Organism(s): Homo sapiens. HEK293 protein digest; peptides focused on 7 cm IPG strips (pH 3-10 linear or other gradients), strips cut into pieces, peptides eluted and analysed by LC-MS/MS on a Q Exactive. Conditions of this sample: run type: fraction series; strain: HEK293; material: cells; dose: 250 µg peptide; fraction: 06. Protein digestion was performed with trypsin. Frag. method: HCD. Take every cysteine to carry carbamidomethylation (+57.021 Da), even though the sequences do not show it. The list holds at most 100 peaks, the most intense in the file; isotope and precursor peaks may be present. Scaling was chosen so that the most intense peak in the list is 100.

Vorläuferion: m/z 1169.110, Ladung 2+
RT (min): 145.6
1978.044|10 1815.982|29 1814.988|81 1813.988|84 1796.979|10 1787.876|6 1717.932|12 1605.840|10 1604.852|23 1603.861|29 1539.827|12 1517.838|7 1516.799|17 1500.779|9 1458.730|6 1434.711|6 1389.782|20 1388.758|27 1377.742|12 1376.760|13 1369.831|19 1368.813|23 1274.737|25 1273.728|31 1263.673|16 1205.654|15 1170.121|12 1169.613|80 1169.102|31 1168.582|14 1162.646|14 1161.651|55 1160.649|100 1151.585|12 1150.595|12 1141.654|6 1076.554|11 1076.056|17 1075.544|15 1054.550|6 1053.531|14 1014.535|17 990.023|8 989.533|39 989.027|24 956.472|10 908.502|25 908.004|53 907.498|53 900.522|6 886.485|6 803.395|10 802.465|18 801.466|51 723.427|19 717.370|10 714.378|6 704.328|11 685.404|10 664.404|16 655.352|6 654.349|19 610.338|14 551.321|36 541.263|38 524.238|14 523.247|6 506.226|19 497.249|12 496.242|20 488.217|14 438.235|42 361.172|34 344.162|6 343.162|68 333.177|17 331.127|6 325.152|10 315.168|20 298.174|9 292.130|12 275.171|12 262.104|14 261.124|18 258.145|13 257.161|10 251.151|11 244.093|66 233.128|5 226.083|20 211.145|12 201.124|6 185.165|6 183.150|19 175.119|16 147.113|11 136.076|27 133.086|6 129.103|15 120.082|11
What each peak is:
* 147.113 = y_1
* 275.171 = y_2
* 438.235 = y_3
* 551.321 = y_4
* 664.404 = y_5
* 801.466 = y_6
* 900.522 = y_7
* 1160.649 = y_9
* 1273.728 = y_10
* 1388.758 = y_11
* 1516.799 = y_12
* 1603.861 = y_13
* 1813.988 = y_15
* 907.498 = y_15++
* 989.027 = y_16++
* 262.104 = b_3
* 361.172 = b_4
* 524.238 = b_5
* 129.103 = y_1-H2O
* 257.161 = y_2-H2O
* 258.145 = y_2-NH3
* 1796.979 = y_15-NH3
* 244.093 = b_3-H2O
* 343.162 = b_4-H2O
* 506.226 = b_5-H2O
* 803.395 = b_8-H2O
* 333.177 = a_4
* 496.242 = a_5
* 183.150 = internal PL-CO
* 201.124 = internal LS
* 211.145 = internal PL
* 233.128 = internal YP-CO
* 251.151 = internal HI
* 261.124 = internal YP
* 292.130 = internal YQ
* 298.174 = internal PLS
* 331.127 = internal SQD
* 497.249 = internal PYVH
* 541.263 = internal PLSQD
* 610.338 = internal PYVHI
* 654.349 = internal PLSQDL
* 136.076 = imm Y
* 344.162 = b_4-H2O M+1
* 655.352 = internal PLSQDL M+1
* 802.465 = y_6 M+1
* 908.004 = y_15++ M+1
* 908.502 = y_15++ M+2
* 989.533 = y_16++ M+1
* 1161.651 = y_9 M+1
* 1162.646 = y_9 M+2
* 1274.737 = y_10 M+1
* 1604.852 = y_13 M+1
* 1814.988 = y_15 M+1
* 1815.982 = y_15 M+2
Ranked matches: {"SSSVYPLSQDLPYVHIIYQK": "99%"}
Mods: none
Explained intensity: 70%
Bonds covered: 15 of 19
From protein: WD repeat and coiled-coil-containing protein (WDCP, Q9H6R7)
Protein positions: 588-607
Measured neutral mass: 2336.205 Da
Order not shown by the fragments: P6-L7, P12-Y13